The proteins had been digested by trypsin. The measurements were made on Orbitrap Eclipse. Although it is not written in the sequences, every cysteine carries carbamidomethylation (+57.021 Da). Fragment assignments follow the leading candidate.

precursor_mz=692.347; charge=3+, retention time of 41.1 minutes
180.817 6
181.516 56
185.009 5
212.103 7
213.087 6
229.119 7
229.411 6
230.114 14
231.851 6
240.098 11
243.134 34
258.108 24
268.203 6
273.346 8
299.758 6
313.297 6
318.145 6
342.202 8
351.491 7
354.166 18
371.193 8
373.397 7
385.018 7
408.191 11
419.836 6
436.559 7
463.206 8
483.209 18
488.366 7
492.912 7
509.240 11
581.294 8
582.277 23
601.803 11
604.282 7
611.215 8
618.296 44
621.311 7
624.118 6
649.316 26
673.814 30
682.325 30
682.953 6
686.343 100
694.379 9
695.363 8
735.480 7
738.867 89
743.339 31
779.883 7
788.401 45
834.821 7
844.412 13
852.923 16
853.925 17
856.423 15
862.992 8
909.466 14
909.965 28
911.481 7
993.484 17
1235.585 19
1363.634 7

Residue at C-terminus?
That is lysine (K).

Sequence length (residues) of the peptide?
Peptide length = 18 residues.

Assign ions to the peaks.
{"y3 +CTK": 408.191, "y4 +T": 509.240, "y6 +SF": 743.339, "y7 +I": 856.423, "y8 +H": 993.484, "y11 +GGQ": 1235.585, "y11++": 618.296, "y12 +Q": 1363.634, "y12++": 682.325, "y13++ +I": 738.867, "y14++ +V": 788.401, "y15++ +E": 852.923, "y16++ +L": 909.466, "b2 +QE": 258.108, "b3 +L": 371.193, "y12-NH3++": 673.814, "y14-NH3++": 779.883, "y15-NH3++": 844.412, "b2-H2O": 240.098, "b3-NH3": 354.166, "b4-NH3": 483.209, "b5-H2O": 581.294, "b5-NH3": 582.277, "b6-H2O": 694.379, "b6-NH3": 695.363, "a2": 230.114, "prec-H2O+++": 686.343, "internal EV": 229.119, "internal EL": 243.134, "internal LEV": 342.202, "y16++ 13C": 909.965}

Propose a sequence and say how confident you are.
{"QELEVIQGGQHISFTCTK": "confident"}

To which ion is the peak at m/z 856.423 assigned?
The signal at m/z 856.423 corresponds to y7, namely the last 7 residues (ISFTCTK), charge 1+.